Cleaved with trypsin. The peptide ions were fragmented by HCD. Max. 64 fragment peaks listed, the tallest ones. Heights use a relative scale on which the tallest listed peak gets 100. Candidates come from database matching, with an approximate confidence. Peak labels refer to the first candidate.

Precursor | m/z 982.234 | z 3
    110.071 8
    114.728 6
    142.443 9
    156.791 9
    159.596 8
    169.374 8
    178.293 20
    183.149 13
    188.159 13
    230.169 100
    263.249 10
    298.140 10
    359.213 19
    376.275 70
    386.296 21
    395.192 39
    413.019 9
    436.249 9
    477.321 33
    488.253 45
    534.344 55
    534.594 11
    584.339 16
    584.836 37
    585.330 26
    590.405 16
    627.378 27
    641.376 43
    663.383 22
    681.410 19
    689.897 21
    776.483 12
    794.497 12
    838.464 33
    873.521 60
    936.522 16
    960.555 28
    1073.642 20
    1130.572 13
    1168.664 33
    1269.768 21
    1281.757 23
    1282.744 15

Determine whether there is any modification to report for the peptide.
Modified: yes (a TMT 6/10/11-plex tag on the N-terminus, a TMT 6/10/11-plex tag on K5 and a TMT 6/10/11-plex tag on K21).

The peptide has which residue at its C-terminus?
Lysine (K)

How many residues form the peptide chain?
Number of residues: 21.

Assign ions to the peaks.
y1+ +K[TMT6plex] = 376.28, y2+ +T = 477.32, y3+ +G = 534.34, y4+ +E = 663.38, y5+ +L = 776.48, y6+ +P = 873.52, y7+ +S = 960.56, y8+ +L = 1073.64, y10+ +PV = 1269.77, b1+ +[TMT6plex]-E = 359.21, b2+ +E = 488.25, b6+ = 1168.66, b6++ = 584.84, b7+ +L = 1281.76, b7++ = 641.38, b8++ +P = 689.90, b11++ +PAE = 838.46, b13++ +PV = 936.52, internal PAE = 298.14, internal PPAE = 395.19, internal EPPK[TMT6plex] = 681.41, internal PPK[TMT6plex]EL = 794.50, whole tag = 230.17

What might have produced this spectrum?
#1 [TMT6plex]-EEPPK[TMT6plex]ELPPAEPVLSPLEGTK[TMT6plex] (99%)

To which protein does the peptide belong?
Polymerase delta-interacting protein 3 (Poldip3, Q8BG81, Mus musculus), residues 261 to 281.